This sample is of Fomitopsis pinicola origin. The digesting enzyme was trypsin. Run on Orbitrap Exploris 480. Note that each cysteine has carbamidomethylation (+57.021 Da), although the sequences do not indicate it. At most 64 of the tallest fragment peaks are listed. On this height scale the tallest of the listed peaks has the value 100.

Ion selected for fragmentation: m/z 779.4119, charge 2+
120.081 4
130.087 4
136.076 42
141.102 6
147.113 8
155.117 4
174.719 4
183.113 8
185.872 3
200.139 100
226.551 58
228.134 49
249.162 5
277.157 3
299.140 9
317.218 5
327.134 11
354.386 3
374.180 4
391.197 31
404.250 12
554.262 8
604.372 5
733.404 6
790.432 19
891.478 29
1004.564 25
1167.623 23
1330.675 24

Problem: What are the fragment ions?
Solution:
147.113,y1
317.218,y3
404.250,y4
604.372,y6
733.404,y7
790.432,y8
891.478,y9
1004.564,y10
1167.623,y11
1330.675,y12
228.134,b2
391.197,b3
554.262,b4
130.087,y1-17
200.139,a2
249.162,internal IY-28
277.157,internal IY
299.140,internal YY-28
327.134,internal YY
136.076,Imm-Y

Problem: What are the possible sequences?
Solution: NIYYLTGESLSAVK - confident

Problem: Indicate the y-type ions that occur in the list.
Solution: y1, y3, y4, y6, y7, y8, y9, y10, y11 and y12.

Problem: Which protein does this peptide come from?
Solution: Heat shock protein 90 (DAEQUDRAFT_751583, A0A165P4S0, Daedalea quercina), residues 459 to 472 (other genes whose proteins hold it: 2).

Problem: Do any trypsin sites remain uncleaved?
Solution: None were missed.

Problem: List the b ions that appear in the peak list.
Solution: b2, b3 and b4.